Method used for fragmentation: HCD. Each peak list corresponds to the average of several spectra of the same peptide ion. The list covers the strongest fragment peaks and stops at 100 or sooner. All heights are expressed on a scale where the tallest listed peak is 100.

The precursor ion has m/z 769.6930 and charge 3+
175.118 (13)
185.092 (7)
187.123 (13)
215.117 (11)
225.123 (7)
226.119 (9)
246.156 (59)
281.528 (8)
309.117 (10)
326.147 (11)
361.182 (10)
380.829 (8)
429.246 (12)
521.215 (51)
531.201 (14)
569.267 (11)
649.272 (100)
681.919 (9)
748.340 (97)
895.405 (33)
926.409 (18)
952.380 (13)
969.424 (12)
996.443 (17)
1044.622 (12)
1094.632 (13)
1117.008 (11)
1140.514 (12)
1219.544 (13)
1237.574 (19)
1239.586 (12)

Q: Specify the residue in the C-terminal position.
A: Arginine (R).

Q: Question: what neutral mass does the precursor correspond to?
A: Mass (neutral) 2306.057 Da, computed as (m/z − 1.00728) × 3.

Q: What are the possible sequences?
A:
- KGPQLFHM[+15.9949]DPSGTFVQC[+57.0215]DAR | 99%

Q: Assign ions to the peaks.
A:
175.118 y1
185.092 int(PS)
226.119 int(PQ)
246.156 y2
361.182 y3
521.215 y4
649.272 y5
748.340 y6
895.405 y7
996.443 y8
1140.514 y10
1219.544 y11-18
1237.574 y11

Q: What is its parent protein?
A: Proteasome subunit alpha type-5 (Psma5, Q9Z2U1), residues 149 to 168.

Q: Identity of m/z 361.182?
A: m/z 361.182 corresponds to y3, i.e. the last 3 residues (DAR), charge 1+.

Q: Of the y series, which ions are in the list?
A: y1, y2, y3, y4, y5, y6, y7, y8, y10 and y11.

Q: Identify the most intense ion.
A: m/z 649.272 = y5; the last 5 residues (QCDAR), charge 1+.